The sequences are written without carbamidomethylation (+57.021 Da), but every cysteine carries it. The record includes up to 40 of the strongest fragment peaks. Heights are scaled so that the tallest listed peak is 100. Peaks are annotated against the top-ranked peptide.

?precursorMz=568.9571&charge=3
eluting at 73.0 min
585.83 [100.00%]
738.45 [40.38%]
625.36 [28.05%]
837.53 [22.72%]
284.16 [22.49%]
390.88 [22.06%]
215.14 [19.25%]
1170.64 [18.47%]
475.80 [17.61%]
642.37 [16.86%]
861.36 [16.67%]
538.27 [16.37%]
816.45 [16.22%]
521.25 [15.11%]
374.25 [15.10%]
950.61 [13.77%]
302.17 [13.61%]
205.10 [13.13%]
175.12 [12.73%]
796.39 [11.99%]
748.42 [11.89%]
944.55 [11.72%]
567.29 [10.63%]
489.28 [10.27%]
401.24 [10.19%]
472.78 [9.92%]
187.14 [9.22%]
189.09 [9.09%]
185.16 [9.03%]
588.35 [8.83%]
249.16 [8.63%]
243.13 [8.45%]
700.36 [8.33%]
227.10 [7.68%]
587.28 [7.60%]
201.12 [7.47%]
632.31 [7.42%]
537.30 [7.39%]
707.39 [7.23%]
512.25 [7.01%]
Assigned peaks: {"y1": 175.12, "y5": 521.25, "y15(2+)": 796.39, "b14(2+)": 700.36, "a2": 201.12, "a3": 302.17}
Top candidate: LDTLNAEKDALSGAMR (fairly high, 90%)
Precursor error: -1.0 ppm
Cleavages seen: 4 of 15
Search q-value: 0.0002
Precursor neutral mass: 1703.849 Da
Order not shown by the fragments: D2-L11, S12-A14

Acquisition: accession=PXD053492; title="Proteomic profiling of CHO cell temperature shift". Taxonomy: Cricetulus griseus. Digest: trypsin. Acquired on Orbitrap Eclipse with HCD.